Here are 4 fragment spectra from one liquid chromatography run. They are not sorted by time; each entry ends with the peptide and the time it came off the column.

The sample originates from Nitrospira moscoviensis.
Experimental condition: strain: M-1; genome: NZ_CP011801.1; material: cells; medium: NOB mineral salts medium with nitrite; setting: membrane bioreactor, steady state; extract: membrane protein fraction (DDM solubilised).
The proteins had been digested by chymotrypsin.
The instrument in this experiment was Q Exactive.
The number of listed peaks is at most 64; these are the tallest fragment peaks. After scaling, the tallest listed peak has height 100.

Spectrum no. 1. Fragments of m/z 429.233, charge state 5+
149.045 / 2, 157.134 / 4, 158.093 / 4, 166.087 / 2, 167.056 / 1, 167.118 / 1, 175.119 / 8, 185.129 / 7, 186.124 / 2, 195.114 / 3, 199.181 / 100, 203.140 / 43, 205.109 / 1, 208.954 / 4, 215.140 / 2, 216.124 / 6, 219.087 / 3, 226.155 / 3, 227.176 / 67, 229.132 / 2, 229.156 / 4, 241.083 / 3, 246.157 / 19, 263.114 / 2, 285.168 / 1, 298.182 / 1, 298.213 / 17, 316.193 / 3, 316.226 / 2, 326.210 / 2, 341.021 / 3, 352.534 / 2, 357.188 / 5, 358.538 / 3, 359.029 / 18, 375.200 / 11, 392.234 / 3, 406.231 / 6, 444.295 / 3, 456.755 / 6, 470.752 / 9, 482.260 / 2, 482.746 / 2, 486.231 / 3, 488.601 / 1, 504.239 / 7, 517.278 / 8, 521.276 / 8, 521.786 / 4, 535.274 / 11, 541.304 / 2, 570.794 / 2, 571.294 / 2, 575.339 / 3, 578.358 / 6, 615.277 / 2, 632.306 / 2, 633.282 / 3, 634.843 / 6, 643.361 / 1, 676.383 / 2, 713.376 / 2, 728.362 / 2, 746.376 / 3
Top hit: AGQRRLEEEAKKLEEEAR - 0.99
Peak labels: y1-NH3 at 158.093, y1 at 175.119, a3 at 229.132, y2 at 246.157, b5++ at 285.168, b9+++ at 357.188, y9+++ at 358.538, y3 at 375.200, b7++ at 406.231, b8++ at 470.752, y4-H2O at 486.231, y4 at 504.239, b9++ at 535.274, b10++ at 570.794, b10++ isotope at 571.294, y5-H2O at 615.277, y5 at 633.282, b11++ at 634.843, y6-H2O at 728.362, y6 at 746.376
Recorded at 21.4 min

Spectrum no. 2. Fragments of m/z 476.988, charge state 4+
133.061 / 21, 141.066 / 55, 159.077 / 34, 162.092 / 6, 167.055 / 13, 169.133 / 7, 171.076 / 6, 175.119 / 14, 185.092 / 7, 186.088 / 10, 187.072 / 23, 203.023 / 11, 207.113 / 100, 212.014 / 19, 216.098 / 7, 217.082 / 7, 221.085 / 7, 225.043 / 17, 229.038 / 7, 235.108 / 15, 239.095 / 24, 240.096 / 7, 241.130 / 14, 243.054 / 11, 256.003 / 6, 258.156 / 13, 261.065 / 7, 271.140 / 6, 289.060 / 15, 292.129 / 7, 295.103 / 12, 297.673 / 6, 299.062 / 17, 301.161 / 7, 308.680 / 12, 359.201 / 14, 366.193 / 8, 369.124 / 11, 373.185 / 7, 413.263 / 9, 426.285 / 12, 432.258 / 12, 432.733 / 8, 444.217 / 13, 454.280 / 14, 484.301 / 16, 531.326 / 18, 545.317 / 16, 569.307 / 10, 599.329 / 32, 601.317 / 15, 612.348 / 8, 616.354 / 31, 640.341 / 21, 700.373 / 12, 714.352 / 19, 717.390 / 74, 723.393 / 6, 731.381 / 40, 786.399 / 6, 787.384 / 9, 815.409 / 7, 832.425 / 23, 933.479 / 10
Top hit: ADTRPVM(ox)ANTTDAGRAKN - 0.99
Peak labels: y1 at 133.061, a2 at 159.077, b2 at 187.072, b5++ at 271.140, y6++ at 308.680, y7++ at 366.193, internal DTR at 373.185, internal GRAK at 413.263, b4 at 444.217, internal TRPV at 454.280, y5 at 545.317, y6-NH3 at 599.329, a6 at 612.348, y6 at 616.354, b6 at 640.341, y7-NH3 at 714.352, y7 at 731.381, b7 at 787.384, y8-NH3 at 815.409, y8 at 832.425, y9 at 933.479
Recorded at 7.2 min

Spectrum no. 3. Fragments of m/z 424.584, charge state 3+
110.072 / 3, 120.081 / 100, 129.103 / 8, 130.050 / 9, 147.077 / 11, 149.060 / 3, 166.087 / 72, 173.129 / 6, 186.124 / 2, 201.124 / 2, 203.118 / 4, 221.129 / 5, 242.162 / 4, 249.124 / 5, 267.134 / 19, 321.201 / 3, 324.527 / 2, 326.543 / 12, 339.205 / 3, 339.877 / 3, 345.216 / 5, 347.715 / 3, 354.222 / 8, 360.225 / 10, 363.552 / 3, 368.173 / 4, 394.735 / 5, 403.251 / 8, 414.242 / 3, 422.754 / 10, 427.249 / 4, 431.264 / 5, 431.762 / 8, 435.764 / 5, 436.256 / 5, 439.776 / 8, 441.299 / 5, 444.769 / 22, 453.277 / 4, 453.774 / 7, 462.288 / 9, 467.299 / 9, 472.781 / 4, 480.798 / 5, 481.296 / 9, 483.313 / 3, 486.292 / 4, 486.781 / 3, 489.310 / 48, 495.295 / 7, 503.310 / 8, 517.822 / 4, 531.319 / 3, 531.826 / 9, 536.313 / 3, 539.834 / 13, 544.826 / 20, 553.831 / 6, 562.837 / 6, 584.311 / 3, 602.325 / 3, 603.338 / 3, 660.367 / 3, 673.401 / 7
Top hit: VARRHGKTVTF - 0.99
Peak labels: Imm-H at 110.072, Imm-F at 120.081, y1 at 166.087, internal TV-CO at 173.129, internal GK at 186.124, internal TV at 201.124, b4++ at 242.162, y2-H2O at 249.124, y2 at 267.134, b6++ at 339.205, b7-NH3++ at 394.735, b7++ at 403.251, b8-H2O++ at 444.769, b8++ at 453.774, b4 at 483.313, b9++ at 503.310, b10-H2O++ at 544.826, b10++ at 553.831, b6-NH3 at 660.367
Recorded at 6.5 min

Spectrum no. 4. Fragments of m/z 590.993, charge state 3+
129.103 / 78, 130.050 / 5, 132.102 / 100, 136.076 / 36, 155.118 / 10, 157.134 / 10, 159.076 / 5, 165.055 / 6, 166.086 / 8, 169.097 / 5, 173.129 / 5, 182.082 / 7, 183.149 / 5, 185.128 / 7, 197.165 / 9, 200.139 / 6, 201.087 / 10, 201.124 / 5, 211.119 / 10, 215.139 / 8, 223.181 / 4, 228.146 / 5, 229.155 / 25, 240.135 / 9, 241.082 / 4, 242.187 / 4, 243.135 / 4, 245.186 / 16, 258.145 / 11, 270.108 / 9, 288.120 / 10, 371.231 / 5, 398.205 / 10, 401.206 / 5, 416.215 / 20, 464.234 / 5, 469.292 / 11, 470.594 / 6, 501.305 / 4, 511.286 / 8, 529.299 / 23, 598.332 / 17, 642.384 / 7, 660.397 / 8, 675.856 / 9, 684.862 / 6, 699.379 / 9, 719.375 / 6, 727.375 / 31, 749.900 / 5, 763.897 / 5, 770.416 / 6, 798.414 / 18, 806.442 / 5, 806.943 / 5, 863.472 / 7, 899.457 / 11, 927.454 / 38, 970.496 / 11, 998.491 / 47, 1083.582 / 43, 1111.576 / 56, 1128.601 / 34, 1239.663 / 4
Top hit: ARLQEEAEAIKESALL - 0.99
Peak labels: y1 at 132.102, internal AI-CO at 157.134, internal SA at 159.076, internal AI at 185.128, internal EA at 201.087, b2-NH3 at 211.119, b2 at 228.146, internal KE-H2O at 240.135, internal IK at 242.187, y2 at 245.186, internal KE at 258.145, internal ESA-H2O at 270.108, internal ESA at 288.120, internal IKE at 371.231, internal ESAL at 401.206, internal KESA at 416.215, b8++ at 464.234, b4 at 469.292, b5 at 598.332, y6-H2O at 642.384, y6 at 660.397, b12-H2O++ at 675.856, b12++ at 684.862, a6 at 699.379, b13-H2O++ at 719.375, b6 at 727.375, b14++ at 763.897, a7 at 770.416, b7 at 798.414, a8 at 899.457, b8 at 927.454, a9 at 970.496, b9 at 998.491, a10 at 1083.582, b10 at 1111.576, b11 at 1239.663
Recorded at 27.8 min